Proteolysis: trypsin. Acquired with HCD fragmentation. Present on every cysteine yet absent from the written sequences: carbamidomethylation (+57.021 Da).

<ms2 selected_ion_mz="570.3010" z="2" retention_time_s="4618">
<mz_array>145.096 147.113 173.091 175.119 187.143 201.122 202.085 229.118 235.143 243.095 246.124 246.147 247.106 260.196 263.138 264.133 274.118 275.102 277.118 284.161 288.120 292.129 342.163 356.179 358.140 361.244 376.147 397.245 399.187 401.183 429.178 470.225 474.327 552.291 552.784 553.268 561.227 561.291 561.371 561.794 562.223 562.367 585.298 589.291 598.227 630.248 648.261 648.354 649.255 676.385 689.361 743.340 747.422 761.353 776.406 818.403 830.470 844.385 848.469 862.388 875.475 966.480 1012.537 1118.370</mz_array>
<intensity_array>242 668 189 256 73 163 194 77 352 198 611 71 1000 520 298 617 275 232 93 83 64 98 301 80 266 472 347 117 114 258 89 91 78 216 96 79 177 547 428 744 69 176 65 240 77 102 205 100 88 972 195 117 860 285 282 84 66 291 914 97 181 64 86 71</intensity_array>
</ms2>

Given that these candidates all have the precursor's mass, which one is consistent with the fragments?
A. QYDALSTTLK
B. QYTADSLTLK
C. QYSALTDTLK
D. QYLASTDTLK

The peptide is QYTADSLTLK (B).

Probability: 98%
Ion assignments: 145.096 [int TA-CO], 147.113 [y_1], 173.091 [int TA], 201.122 [int SL], 260.196 [y_2], 264.133 [a_2], 274.118 [b_2-H2O], 275.102 [b_2-NH3], 288.120 [int TAD], 292.129 [b_2], 361.244 [y_3], 376.147 [b_3-NH3], 474.327 [y_4], 561.227 [b_5-H2O], 561.291 [precursor-H2O 2+], 561.794 [precursor-H2O 2+ M+1], 648.261 [b_6-H2O], 676.385 [y_6], 747.422 [y_7], 848.469 [y_8], 862.388 [b_8-H2O]